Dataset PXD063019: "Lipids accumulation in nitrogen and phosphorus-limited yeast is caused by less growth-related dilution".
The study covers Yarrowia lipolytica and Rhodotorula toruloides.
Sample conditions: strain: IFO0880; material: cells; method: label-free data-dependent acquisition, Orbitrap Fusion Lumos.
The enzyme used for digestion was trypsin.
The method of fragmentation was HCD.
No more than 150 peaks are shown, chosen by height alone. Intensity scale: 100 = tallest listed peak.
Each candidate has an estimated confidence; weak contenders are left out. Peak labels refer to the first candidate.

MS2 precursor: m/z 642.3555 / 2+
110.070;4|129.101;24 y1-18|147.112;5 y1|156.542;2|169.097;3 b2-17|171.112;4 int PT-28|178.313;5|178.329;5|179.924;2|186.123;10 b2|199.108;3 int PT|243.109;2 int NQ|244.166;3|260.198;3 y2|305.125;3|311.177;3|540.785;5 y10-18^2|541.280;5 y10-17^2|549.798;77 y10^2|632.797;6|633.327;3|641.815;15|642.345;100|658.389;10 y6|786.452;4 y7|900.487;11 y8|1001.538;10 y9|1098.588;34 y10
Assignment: GKPTNQGVNQLK
Confidence: 99%
Alternatives: -
Mods: none; Formula: C54H94N18O18; Error: -2.3 ppm; Explained intensity: 59%; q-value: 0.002; Termini: one end was not made by the enzyme; Order not fixed by the main ion series: G1-K2, G7-Q10